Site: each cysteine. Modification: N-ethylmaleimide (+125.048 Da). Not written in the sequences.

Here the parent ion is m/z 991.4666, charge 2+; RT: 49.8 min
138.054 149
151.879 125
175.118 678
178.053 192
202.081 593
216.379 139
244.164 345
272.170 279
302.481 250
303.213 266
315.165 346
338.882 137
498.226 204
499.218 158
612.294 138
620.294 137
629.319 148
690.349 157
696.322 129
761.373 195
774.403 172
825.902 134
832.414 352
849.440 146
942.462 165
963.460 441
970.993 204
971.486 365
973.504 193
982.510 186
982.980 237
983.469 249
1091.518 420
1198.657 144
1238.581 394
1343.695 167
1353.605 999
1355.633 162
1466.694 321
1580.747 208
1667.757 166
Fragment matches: {"y1": 175.118, "b2": 202.081, "y2": 303.213, "b3": 315.165, "b5-H2O": 498.226, "b5-NH3": 499.218, "b6-NH3": 612.294, "b6": 629.319, "y5": 690.349, "y6": 761.373, "y7": 832.414, "y8": 963.460, "y9": 1091.518, "y10": 1238.581, "y11": 1353.605, "y12": 1466.694, "y13": 1580.747, "y14": 1667.757}
Possible sequences:
#1 SNLSNIDFQMAAEEEKR: 0.99
Modified residues: none | Elemental formula: C82H132N24O31S | Calculated monoisotopic mass: 1980.9211 Da | Intensity explained: 58% | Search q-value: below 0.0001 | Source protein: Adenylosuccinate lyase (Adsl, A6HSY1) | Protein positions: 67-83 | Taxon: Rattus norvegicus | Neutral mass: 1980.919 Da | Order not fixed by the main ion series: S1-N2

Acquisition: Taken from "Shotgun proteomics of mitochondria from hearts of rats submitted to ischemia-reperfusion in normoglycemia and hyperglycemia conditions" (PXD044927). Sampled organism(s): Rattus norvegicus. Recorded for this sample: material: cardiac mitochondria; treatment: ex vivo ischemia-reperfusion; medium: hyperglycemic Krebs-Henseleit buffer. The digestion used trypsin. Instrument used: Q Exactive HF.